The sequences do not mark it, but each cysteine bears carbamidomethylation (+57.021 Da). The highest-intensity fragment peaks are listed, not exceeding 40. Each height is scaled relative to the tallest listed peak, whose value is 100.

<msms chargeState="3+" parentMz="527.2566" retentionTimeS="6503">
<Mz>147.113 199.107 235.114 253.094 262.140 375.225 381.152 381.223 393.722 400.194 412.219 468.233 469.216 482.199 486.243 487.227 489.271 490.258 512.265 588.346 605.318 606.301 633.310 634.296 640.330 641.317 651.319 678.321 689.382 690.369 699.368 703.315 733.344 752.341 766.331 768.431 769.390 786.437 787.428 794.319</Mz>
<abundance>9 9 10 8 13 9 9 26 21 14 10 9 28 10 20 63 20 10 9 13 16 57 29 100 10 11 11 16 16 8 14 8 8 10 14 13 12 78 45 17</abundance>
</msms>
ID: RN[Deamidated]QSFCPTVNLDK
Match confidence: 0.55
Also possible: RNQ[Deamidated]SFCPTVNLDK - 0.45
These differ only in where the modification sits.
Measured neutral mass: 1578.748 Da
Peak identities (first sequence):
147.113 y_1
262.140 y_2
375.225 y_3
489.271 y_4
689.382 y_6
786.437 y_7
393.722 y_7++
400.194 b_3
487.227 b_4
634.296 b_5
794.319 b_6
768.431 y_7-H2O
469.216 b_4-H2O
235.114 b_4-H2O++
606.301 a_5
766.331 a_6
199.107 int PT
412.219 int PTVN
640.330 int PTVNLD

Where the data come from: Biological source: Homo sapiens. SILAC arginine labelling, urea lysis, 1:1 mixing, Lys-C and trypsin digestion, HILIC peptide fractionation, nano reversed-phase C18 50 cm column LC-MS/MS on a Q Exactive, Top10 data-dependent acquisition. Conditions of this sample: strain: U2OS; material: whole cell lysate; method: SILAC (light vs heavy arginine), Q Exactive Top10 DDA. Proteins were proteolysed with trypsin. Note that fragmentation was by HCD.